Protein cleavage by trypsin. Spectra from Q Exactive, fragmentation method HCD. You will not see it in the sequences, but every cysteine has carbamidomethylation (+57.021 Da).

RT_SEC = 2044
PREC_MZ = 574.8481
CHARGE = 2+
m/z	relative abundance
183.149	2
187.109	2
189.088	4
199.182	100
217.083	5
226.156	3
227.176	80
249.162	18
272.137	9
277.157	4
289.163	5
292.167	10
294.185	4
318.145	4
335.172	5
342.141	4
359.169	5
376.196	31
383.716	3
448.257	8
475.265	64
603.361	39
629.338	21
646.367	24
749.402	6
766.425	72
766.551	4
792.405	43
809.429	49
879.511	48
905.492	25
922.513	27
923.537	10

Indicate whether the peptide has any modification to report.
Modifications to report: none.

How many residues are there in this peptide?
9 residues in total.

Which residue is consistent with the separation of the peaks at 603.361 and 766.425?
The spacing of 163.064 matches tyrosine (Y), whose residue mass is 163.063.

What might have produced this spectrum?
RLIYKVSNR, fairly confident, 90%

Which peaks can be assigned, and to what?
ion	m/z
y2-NH3	272.137
y2	289.163
y3-NH3	359.169
y3	376.196
y6 2+	383.716
y4	475.265
y5	603.361
y6-NH3	749.402
y6	766.425
y7	879.511

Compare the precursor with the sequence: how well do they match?
The m/z calculates to 574.8486, so the error is -0.8 ppm.

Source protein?
Immunoglobulin kappa variable 2-30 (IGKV2-30, P06310), residues 71 to 79.

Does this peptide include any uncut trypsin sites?
2 left uncut: after R1 and K5.

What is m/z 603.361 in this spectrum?
mz=603.361; ion=y5; description=the last 5 residues (KVSNR), charge 1+